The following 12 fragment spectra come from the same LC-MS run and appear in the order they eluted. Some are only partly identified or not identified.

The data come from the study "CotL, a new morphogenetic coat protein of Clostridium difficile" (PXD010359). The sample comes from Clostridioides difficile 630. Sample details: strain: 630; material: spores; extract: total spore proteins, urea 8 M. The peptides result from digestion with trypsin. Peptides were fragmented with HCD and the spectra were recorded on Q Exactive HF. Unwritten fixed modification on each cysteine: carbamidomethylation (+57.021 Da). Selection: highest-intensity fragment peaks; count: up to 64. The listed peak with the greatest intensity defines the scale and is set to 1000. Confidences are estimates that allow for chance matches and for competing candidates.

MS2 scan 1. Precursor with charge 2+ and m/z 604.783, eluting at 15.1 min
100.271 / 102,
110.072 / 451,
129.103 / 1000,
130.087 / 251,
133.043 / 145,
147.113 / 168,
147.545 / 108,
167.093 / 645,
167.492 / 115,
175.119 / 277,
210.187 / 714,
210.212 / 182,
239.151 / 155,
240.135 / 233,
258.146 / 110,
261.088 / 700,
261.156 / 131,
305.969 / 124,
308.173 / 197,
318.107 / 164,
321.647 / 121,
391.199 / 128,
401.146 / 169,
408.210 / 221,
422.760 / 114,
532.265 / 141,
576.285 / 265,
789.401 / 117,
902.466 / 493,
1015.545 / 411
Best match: unknown

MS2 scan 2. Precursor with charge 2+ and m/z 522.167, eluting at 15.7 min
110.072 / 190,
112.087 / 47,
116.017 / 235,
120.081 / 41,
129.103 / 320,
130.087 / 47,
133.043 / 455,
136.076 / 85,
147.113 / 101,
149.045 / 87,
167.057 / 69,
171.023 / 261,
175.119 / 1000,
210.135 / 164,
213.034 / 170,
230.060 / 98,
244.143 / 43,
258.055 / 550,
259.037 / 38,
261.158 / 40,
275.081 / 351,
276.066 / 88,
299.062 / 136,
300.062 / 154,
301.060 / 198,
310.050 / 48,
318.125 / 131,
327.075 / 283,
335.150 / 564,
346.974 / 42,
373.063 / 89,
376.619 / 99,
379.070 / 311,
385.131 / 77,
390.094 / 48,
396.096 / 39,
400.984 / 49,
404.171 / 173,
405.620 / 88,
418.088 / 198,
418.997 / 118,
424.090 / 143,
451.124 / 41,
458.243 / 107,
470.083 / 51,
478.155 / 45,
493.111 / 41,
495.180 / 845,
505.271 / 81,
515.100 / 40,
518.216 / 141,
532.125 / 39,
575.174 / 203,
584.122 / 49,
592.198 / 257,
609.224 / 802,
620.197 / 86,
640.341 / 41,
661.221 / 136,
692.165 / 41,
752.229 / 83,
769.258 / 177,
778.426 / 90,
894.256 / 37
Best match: CNCNCCR, probability 0.90
Fragment matches: 175.119 -> y1; 495.180 -> y3; 609.224 -> y4; 335.150 -> y2; 258.055 -> b2-NH3; 133.043 -> a1; 275.081 -> b2; 592.198 -> y4-NH3; 418.088 -> b3-NH3; 769.258 -> y5; 318.125 -> y2-NH3; 376.619 -> y5-NH3^2; 752.229 -> y5-NH3; 385.131 -> y5^2; 112.087 -> imm. R-NH3; 478.155 -> y3-NH3; 692.165 -> b5-NH3; 532.125 -> b4-NH3

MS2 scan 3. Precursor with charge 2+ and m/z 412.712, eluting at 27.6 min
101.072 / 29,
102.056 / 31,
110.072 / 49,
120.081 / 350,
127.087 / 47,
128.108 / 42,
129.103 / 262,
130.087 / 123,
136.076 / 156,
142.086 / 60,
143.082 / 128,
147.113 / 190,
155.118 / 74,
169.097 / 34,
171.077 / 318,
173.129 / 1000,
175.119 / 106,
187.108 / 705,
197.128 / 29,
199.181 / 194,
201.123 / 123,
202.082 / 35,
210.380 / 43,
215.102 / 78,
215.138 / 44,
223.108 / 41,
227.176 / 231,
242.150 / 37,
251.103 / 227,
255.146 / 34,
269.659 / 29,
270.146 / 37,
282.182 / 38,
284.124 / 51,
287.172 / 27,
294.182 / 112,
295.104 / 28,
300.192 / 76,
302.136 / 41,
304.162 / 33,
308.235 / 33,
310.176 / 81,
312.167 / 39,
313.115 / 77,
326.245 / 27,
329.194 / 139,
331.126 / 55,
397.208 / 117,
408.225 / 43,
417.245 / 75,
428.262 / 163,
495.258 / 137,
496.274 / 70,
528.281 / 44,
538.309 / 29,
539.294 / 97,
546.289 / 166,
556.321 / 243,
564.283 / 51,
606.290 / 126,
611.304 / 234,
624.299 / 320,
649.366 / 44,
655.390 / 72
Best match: SLESNFK, probability 0.90
Fragment matches: 173.129 -> a2; 120.081 -> imm. F; 624.299 -> y5; 129.103 -> y1-H2O; 147.113 -> y1; 495.258 -> y4; 606.290 -> y5-H2O; 201.123 -> b2; 130.087 -> y1-NH3; 294.182 -> y2; 313.115 -> internal-ESN-H2O; 331.126 -> internal-ESN; 408.225 -> y3; 102.056 -> imm. E

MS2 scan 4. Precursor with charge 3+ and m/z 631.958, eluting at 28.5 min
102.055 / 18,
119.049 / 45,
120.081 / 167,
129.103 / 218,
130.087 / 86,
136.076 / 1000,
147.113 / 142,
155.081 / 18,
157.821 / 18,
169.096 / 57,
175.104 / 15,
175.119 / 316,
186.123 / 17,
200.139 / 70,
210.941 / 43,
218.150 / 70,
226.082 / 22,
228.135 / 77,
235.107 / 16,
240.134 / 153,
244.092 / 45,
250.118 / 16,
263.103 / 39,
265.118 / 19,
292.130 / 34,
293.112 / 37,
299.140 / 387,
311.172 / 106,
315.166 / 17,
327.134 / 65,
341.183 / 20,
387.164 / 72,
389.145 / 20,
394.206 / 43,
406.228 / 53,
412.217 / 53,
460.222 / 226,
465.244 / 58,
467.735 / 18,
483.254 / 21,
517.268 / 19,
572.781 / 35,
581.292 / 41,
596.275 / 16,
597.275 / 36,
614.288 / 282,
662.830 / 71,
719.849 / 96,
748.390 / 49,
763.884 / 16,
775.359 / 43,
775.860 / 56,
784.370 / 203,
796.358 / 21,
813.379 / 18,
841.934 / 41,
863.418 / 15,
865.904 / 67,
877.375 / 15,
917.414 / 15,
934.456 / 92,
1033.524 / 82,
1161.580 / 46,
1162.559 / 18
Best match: unidentified

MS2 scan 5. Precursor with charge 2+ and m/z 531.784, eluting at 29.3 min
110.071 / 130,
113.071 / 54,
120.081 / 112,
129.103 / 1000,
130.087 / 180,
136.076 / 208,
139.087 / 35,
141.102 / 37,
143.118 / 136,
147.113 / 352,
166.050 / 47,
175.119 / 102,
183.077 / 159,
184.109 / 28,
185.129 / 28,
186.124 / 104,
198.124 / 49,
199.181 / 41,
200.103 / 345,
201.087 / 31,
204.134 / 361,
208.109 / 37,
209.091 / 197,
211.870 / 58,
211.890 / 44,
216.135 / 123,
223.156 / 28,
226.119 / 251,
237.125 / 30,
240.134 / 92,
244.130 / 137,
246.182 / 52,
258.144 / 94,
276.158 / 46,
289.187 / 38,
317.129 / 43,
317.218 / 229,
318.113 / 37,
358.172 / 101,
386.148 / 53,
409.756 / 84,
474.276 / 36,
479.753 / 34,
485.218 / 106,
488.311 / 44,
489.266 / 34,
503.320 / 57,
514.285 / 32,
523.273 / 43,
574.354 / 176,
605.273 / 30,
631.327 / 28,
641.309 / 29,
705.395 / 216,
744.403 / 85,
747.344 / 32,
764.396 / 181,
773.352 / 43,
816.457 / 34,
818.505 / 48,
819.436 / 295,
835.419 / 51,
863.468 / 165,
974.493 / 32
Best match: DKNMASVIGK, probability 0.99
Fragment matches: 129.103 -> y1-H2O; 204.134 -> y2; 147.113 -> y1; 819.436 -> y8; 226.119 -> b2-H2O; 317.218 -> y3; 705.395 -> y7; 130.087 -> y1-NH3; 574.354 -> y6; 244.130 -> b2; 216.135 -> a2; 186.124 -> y2-H2O; 358.172 -> b3; 258.144 -> internal-ASV; 240.134 -> internal-ASV-H2O; 503.320 -> y5; 317.129 -> internal-NMA; 523.273 -> prec-NH3^2; 474.276 -> y9^2

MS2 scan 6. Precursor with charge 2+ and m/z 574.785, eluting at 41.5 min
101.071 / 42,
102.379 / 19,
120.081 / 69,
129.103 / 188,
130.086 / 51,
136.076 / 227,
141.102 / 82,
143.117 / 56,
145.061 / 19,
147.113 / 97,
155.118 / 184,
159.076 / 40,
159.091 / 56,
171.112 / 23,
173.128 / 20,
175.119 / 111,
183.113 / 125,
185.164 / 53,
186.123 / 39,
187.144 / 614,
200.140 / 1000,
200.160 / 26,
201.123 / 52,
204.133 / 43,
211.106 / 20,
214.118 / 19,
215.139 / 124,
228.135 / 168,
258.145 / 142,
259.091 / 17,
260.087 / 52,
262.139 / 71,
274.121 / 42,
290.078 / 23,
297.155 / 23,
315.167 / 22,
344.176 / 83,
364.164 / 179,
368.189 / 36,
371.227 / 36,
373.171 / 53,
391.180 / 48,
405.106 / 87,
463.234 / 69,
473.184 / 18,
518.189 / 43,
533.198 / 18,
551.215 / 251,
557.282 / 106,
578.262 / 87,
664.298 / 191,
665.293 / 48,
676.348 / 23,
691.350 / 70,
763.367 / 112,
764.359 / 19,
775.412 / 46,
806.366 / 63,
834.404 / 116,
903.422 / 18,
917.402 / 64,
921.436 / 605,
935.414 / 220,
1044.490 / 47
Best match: NISAVICEDK, probability 0.98
Fragment matches: 200.140 -> a2; 921.436 -> y8; 551.215 -> y4; 664.298 -> y5; 129.103 -> y1-H2O; 228.135 -> b2; 258.145 -> internal-SAV; 183.113 -> internal-IS-H2O; 834.404 -> y7; 763.367 -> y6; 147.113 -> y1; 405.106 -> internal-CED; 262.139 -> y2; 143.117 -> internal-AV-CO; 373.171 -> y3-H2O; 201.123 -> internal-IS; 130.086 -> y1-NH3; 391.180 -> y3; 518.189 -> internal-ICED; 274.121 -> internal-IC; 159.076 -> internal-SA; 368.189 -> b4-H2O; 371.227 -> internal-ISAV; 297.155 -> b3-H2O; 171.112 -> internal-AV; 290.078 -> internal-CE; 315.167 -> b3; 211.106 -> b2-NH3; 173.128 -> internal-IS-CO; 533.198 -> y4-H2O; 903.422 -> y8-H2O

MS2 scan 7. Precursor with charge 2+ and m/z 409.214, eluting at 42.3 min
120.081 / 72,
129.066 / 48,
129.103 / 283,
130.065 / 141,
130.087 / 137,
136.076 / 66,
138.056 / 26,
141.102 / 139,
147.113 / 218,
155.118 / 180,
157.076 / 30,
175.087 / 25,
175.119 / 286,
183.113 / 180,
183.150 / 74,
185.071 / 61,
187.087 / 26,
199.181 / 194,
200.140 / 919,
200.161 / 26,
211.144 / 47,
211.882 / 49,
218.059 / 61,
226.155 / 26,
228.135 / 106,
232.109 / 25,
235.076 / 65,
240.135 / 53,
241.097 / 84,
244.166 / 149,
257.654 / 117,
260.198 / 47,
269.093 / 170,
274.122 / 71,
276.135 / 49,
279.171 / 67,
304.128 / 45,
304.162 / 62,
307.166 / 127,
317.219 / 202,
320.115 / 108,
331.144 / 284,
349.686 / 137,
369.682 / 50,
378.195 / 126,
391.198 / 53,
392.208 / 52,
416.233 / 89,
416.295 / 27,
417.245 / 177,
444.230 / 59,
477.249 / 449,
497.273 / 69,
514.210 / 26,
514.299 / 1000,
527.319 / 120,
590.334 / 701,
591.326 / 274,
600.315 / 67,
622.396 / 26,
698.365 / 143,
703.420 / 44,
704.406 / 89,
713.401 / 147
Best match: no reliable match

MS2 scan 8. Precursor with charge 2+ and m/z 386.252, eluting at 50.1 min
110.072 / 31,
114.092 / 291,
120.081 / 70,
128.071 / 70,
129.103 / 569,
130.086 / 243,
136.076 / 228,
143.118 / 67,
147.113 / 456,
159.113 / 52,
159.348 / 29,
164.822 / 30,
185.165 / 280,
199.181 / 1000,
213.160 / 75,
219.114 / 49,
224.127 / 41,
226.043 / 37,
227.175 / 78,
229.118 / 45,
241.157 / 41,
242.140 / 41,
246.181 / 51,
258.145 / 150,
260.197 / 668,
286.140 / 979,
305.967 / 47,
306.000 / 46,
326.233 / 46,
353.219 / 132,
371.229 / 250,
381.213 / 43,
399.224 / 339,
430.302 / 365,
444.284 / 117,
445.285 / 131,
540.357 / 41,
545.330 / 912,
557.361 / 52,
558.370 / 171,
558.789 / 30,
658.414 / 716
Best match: IIDGIIK, probability 0.40; alternatively LIDGLLK, probability 0.40; alternatively IIDVALK, probability 0.15
Fragment matches (top candidate): 199.181 -> a2; 286.140 -> internal-IDG; 545.330 -> y5; 658.414 -> y6; 260.197 -> y2; 129.103 -> y1-H2O; 147.113 -> y1; 430.302 -> y4; 399.224 -> b4; 371.229 -> a4; 130.086 -> y1-NH3; 227.175 -> b2; 229.118 -> internal-ID; 381.213 -> b4-H2O

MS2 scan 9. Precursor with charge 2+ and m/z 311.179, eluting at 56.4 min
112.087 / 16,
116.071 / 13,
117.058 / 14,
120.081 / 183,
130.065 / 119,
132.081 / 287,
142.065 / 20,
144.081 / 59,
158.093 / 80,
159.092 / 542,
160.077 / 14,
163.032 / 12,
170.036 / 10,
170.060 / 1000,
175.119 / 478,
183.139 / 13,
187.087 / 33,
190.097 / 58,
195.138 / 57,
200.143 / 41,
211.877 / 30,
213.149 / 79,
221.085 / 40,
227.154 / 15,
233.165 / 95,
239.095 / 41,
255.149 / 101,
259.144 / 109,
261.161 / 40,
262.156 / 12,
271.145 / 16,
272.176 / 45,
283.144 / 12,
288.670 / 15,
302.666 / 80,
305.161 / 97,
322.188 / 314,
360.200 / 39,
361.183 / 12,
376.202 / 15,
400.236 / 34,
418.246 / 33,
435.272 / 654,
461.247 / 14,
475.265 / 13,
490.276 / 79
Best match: no confident match

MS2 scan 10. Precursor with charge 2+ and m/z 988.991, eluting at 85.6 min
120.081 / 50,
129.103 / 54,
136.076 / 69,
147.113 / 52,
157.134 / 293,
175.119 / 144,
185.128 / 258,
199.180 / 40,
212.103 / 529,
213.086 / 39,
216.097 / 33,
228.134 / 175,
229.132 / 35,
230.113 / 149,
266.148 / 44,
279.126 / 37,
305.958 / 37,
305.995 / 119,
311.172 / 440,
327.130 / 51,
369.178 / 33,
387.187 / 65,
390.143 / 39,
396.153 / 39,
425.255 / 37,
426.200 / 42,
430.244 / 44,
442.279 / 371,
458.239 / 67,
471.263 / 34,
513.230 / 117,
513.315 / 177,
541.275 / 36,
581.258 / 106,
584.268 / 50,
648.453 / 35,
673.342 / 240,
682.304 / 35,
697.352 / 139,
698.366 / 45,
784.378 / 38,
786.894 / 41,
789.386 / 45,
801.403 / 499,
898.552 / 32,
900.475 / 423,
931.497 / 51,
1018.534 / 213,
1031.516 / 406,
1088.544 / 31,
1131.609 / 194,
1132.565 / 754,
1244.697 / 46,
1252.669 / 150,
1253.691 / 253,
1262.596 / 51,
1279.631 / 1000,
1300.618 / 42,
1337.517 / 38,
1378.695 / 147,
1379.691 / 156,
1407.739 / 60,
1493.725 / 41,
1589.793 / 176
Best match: none found
A peptide near this m/z would explain some peaks: ALSDPNVFTMVQCAPAVR, 2+, precursor 988.48. Ions: 175.119 -> y1; 185.128 -> b2; 387.187 -> b4; 442.279 -> y4; 513.315 -> y5; 673.342 -> y6; 697.352 -> b7; 801.403 -> y7; 900.475 -> y8; 1031.516 -> y9; 1132.565 -> y10; 1279.631 -> y11; 1378.695 -> y12; 1589.793 -> y14

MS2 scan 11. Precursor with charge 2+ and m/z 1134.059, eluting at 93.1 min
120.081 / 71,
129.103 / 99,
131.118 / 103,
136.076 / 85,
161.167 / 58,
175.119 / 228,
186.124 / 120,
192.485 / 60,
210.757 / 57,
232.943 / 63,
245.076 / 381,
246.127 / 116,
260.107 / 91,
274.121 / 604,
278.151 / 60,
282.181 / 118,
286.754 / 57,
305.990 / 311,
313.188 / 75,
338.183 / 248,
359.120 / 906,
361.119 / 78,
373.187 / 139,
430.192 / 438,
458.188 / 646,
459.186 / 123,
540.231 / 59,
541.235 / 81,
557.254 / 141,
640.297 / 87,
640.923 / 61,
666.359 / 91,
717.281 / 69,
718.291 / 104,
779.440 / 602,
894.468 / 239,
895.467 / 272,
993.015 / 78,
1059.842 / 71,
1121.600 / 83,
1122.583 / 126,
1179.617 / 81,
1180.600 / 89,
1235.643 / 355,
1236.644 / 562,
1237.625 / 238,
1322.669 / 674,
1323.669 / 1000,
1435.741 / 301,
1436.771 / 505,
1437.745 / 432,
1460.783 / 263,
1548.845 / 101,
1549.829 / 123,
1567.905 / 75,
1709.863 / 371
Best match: none found

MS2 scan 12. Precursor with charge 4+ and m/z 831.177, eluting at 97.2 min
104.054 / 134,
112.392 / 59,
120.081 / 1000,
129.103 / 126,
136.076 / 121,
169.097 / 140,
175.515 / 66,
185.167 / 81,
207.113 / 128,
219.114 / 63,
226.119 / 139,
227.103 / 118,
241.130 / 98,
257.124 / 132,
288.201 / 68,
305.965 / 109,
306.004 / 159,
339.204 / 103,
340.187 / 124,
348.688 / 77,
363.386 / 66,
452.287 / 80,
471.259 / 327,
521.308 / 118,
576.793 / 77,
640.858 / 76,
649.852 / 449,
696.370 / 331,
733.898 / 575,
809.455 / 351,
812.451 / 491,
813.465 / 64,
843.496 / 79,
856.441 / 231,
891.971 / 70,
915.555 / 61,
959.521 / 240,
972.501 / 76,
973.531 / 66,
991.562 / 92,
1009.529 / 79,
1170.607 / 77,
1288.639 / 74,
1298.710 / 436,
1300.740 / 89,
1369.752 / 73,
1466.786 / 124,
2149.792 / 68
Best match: none found